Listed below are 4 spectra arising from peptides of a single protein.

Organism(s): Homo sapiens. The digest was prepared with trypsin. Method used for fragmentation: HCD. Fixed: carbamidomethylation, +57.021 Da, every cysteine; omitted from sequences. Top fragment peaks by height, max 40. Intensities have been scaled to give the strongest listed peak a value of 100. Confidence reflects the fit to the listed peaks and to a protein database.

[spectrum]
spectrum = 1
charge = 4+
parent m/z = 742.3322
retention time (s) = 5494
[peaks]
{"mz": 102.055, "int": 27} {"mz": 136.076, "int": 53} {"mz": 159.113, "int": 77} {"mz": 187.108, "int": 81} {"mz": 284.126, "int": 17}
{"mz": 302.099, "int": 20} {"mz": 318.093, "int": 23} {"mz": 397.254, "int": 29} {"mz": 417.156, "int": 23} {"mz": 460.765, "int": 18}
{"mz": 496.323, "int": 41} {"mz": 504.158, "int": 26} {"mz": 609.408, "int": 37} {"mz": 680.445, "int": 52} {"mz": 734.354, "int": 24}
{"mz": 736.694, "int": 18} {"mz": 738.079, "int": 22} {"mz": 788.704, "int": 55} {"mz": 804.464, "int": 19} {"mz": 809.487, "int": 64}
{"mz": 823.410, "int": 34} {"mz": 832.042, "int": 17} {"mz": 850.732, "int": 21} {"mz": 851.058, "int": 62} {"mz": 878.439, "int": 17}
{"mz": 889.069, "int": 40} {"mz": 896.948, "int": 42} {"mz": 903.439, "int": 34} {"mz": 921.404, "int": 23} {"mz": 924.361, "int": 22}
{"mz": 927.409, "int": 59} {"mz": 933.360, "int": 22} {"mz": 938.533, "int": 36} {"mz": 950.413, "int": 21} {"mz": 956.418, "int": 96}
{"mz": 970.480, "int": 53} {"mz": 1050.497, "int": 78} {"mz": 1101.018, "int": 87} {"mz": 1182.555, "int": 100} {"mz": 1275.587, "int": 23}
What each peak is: immonium E = 102.055; immonium Y = 136.076; a2 = 159.113; b2 = 187.108; b3-H2O = 284.126; internal DGE = 302.099; internal SDD = 318.093; y3 = 397.254; b4 = 417.156; y8-H2O(2+) = 460.765; y4 = 496.323; y5 = 609.408; y6 = 680.445; y18(3+) = 734.354; p-NH3(4+) = 738.079; y19(3+) = 788.704; y7 = 809.487; y14(2+) = 823.410; y21(3+) = 850.732; y22(3+) = 889.069; y15(2+) = 896.948; b16-H2O(2+) = 924.361; y23(3+) = 927.409; b16(2+) = 933.360; y8 = 938.533; y24(3+) = 956.418; y16(2+) = 970.480; y17(2+) = 1050.497; y18(2+) = 1101.018; y19(2+) = 1182.555; y21(2+) = 1275.587
Best match: VSDDGEYTCFFREDGSYEEALVHLK
Certainty: 99%

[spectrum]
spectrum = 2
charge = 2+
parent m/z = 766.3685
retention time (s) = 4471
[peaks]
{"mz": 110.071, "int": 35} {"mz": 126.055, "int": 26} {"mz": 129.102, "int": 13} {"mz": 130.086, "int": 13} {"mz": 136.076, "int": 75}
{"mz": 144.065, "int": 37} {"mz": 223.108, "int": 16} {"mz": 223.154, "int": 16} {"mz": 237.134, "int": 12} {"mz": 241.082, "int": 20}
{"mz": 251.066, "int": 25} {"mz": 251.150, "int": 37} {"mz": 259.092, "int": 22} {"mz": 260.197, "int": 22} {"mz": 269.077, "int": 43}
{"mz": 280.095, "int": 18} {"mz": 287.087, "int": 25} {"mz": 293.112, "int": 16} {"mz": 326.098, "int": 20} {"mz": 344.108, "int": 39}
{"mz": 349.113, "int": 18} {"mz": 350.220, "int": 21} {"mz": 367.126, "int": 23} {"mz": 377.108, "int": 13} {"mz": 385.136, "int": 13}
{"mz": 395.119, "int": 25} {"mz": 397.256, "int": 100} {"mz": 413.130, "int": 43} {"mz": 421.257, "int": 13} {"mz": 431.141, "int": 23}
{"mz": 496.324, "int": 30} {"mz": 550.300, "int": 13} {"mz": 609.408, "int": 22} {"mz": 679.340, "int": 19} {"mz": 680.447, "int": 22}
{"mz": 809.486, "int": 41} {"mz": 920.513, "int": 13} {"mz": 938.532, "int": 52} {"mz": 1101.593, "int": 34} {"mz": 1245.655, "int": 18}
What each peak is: immonium H = 110.071; y1-H2O = 129.102; y1-NH3 = 130.086; immonium Y = 136.076; a1 = 144.065; internal HL-CO = 223.154; internal VH = 237.134; internal HL = 251.150; a2 = 259.092; y2 = 260.197; b2-H2O = 269.077; b2 = 287.087; internal YE = 293.112; b3-H2O = 326.098; b3 = 344.108; internal LVH = 350.220; y3 = 397.256; b4-H2O = 413.130; internal ALVH = 421.257; b4 = 431.141; y4 = 496.324; y5 = 609.408; y6 = 680.447; y7 = 809.486; y8-H2O = 920.513; y8 = 938.532; y9 = 1101.593; y11 = 1245.655
Best match: (ac)-EDGSYEEALVHLK
Certainty: 99%

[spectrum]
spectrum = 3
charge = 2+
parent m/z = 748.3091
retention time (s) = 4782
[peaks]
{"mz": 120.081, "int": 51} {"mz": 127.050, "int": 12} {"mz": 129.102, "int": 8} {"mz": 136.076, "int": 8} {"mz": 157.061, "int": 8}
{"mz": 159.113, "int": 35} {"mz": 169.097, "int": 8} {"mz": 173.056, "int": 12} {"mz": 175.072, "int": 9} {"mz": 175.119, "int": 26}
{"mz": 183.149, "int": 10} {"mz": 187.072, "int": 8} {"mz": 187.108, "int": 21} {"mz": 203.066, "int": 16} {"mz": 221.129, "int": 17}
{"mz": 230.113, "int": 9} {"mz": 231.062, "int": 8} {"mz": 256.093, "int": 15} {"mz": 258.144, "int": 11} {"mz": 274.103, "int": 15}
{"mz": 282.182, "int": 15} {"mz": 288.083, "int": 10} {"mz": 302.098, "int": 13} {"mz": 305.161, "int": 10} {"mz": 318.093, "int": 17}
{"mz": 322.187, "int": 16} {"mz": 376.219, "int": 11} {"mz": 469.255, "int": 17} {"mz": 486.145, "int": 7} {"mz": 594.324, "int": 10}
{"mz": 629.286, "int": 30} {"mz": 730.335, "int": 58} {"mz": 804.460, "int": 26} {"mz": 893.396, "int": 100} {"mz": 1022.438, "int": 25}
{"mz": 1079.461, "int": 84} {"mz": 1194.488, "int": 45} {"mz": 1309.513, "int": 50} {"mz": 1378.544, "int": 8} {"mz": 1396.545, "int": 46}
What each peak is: immonium F = 120.081; immonium Y = 136.076; a2 = 159.113; b2-H2O = 169.097; internal DG = 173.056; internal SD-CO = 175.072; y1 = 175.119; internal GE = 187.072; b2 = 187.108; internal SD = 203.066; internal DD = 231.062; internal DDG = 288.083; internal DGE = 302.098; y2-NH3 = 305.161; internal SDD = 318.093; y2 = 322.187; y3 = 469.255; y4 = 629.286; y5 = 730.335; y6 = 893.396; y7 = 1022.438; y8 = 1079.461; y9 = 1194.488; y10 = 1309.513; y11-H2O = 1378.544; y11 = 1396.545
Best match: VSDDGEYTCFFR
Certainty: 99%

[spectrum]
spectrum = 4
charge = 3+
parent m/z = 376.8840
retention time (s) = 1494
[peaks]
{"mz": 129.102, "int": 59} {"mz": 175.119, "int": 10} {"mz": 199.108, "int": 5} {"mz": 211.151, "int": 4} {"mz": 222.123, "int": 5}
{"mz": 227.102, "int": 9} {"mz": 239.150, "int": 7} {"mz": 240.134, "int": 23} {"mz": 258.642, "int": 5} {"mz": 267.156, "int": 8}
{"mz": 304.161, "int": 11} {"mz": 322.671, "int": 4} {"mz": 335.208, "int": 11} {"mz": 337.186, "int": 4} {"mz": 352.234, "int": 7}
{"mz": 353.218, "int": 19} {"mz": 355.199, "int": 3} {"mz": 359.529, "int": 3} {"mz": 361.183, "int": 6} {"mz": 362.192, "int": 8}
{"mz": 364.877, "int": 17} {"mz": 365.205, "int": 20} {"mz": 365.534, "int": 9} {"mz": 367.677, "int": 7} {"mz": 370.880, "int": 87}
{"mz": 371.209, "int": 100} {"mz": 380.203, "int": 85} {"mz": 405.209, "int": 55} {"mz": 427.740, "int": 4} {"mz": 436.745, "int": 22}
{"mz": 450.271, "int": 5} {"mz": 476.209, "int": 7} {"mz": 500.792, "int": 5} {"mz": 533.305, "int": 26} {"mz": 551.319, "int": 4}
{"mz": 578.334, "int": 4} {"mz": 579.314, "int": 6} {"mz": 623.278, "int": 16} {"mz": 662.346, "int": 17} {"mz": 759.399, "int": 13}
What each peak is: y1 = 175.119; internal PE-CO = 199.108; internal PE = 227.102; b2-H2O = 239.150; b2-NH3 = 240.134; y4-NH3(2+) = 258.642; y4(2+) = 267.156; y2 = 304.161; y5-H2O(2+) = 322.671; internal PEK-H2O = 337.186; b3-H2O = 352.234; b3-NH3 = 353.218; internal PEK = 355.199; p-H2O(3+) = 370.880; p-NH3(3+) = 371.209; y6(2+) = 380.203; y3 = 405.209; y7-H2O(2+) = 427.740; y7(2+) = 436.745; b4-NH3 = 450.271; y8(2+) = 500.792; y4 = 533.305; b5-H2O = 578.334; b5-NH3 = 579.314; y5 = 662.346; y6 = 759.399
Best match: QKLPEKTER
Certainty: 99%

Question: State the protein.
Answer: Butyrophilin subfamily 1 member A1 (BTN1A1, Q13410).

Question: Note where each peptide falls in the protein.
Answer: VSDDGEYTCFFR (116-127), VSDDGEYTCFFREDGSYEEALVHLK (116-140), EDGSYEEALVHLK (128-140), QKLPEKTER (332-340).

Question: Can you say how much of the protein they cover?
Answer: The protein has 526 residues and they cover 34 of them (6%).